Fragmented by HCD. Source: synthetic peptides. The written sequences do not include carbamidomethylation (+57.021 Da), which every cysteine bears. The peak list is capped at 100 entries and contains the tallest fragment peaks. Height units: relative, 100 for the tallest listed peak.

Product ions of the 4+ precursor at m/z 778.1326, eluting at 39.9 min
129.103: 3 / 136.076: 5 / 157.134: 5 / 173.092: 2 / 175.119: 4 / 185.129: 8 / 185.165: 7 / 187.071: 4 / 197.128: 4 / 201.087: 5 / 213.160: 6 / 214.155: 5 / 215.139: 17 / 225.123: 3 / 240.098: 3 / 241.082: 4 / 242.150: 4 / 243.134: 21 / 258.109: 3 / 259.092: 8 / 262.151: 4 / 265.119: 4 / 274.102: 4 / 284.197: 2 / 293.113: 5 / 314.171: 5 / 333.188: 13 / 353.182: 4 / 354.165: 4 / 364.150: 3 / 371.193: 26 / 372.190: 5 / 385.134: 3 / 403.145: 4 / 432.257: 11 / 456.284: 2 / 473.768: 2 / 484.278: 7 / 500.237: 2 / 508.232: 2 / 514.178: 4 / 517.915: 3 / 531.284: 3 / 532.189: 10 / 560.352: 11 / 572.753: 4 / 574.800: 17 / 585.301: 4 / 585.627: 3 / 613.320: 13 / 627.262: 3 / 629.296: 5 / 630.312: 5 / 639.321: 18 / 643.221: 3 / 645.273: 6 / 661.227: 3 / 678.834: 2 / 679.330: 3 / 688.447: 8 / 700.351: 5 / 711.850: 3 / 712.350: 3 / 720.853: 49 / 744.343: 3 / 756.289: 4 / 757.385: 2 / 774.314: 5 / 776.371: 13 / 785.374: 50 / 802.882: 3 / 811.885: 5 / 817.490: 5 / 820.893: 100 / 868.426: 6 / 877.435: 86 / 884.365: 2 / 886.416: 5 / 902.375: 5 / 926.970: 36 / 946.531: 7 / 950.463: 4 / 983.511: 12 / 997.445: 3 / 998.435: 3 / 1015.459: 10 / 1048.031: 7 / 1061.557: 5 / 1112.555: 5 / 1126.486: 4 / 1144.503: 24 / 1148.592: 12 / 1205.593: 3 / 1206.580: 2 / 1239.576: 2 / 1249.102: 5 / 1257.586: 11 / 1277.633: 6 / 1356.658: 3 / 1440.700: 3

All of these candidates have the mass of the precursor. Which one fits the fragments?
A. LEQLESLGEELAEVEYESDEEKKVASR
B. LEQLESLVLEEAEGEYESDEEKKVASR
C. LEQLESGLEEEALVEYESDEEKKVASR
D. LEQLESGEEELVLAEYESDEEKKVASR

D (LEQLESGEEELVLAEYESDEEKKVASR).

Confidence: 99%
Fragment matches: 136.076: immonium Y, 157.134: internal LA-CO, 173.092: internal AE-CO, 175.119: y1, 185.129: internal LA, 185.165: internal LV-CO, 187.071: internal GE, 201.087: internal AE, 213.160: internal LV, 214.155: internal QL-CO, 215.139: a2, 225.123: b2-H2O, 240.098: internal EQ-H2O, 241.082: internal EE-H2O, 242.150: internal QL, 243.134: b2, 258.109: internal EQ, 259.092: internal EE, 262.151: y2, 265.119: internal EY-CO, 274.102: internal ESG, 284.197: internal VLA, 293.113: internal EY, 314.171: internal LAE, 333.188: y3, 353.182: b3-H2O, 354.165: b3-NH3, 364.150: internal AEY, 371.193: b3, 403.145: internal ESGE, 432.257: y4, 456.284: a4, 473.768: y8(2+), 484.278: b4, 500.237: internal EQLE, 531.284: y9(2+), 560.352: y5, 574.800: y10(2+), 613.320: b5, 630.312: y11-H2O(2+), 639.321: y11(2+), 688.447: y6, 700.351: b6, 711.850: y12-H2O(2+), 712.350: y12-H2O(2+) M+1, 720.853: y12(2+), 776.371: y13-H2O(2+), 785.374: y13(2+), 811.885: y14-H2O(2+), 817.490: y7, 820.893: y14(2+), 868.426: y15-H2O(2+), 877.435: y15(2+), 886.416: b8, 926.970: y16(2+), 946.531: y8, 983.511: y17(2+), 997.445: b9-H2O, 998.435: b9-NH3, 1015.459: b9, 1048.031: y18(2+), 1061.557: y9, 1112.555: y19(2+), 1126.486: b10-H2O, 1144.503: b10, 1148.592: y10, 1205.593: y21(2+), 1239.576: b11-H2O, 1249.102: y22(2+), 1257.586: b11, 1277.633: y11, 1356.658: b12, 1440.700: y12